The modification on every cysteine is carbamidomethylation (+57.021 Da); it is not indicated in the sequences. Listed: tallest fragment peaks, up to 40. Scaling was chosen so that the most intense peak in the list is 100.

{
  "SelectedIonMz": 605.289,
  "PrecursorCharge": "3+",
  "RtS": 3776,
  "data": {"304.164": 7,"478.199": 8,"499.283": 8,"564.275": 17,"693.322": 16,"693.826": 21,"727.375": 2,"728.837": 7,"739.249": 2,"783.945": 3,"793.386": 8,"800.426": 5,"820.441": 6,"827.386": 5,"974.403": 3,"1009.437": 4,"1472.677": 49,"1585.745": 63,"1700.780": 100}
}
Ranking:
#1 IDLSEEERDYFLER | 99%
PTMs: none; Monoisotopic mass: 1812.8530 Da; Explained intensity: 85%; Bond coverage: 7 of 13; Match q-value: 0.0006; Source protein: succinate dehydrogenase (SAMN05444388_109143, A0A1M5S6G5); Organism: Flavobacterium johnsoniae; Measured neutral mass: 1812.845 Da; Cleavage: one end was not made by the enzyme
Fragment matches: [(304.164, "y2"), (564.275, "y8++"), (693.322, "y10++"), (693.826, "y10++ M+1"), (727.375, "y5"), (793.386, "y12++"), (1472.677, "y11"), (1585.745, "y12"), (1700.780, "y13")]

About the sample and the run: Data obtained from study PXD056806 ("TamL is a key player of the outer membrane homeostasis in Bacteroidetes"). Biological source: Flavobacterium johnsoniae. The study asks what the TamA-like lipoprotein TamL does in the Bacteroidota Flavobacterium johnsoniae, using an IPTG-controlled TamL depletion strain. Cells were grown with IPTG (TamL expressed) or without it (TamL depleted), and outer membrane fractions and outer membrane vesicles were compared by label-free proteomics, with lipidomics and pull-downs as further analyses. Conditions of this sample: medium: CYE medium. Digestion enzyme: trypsin. Acquired on timsTOF Pro.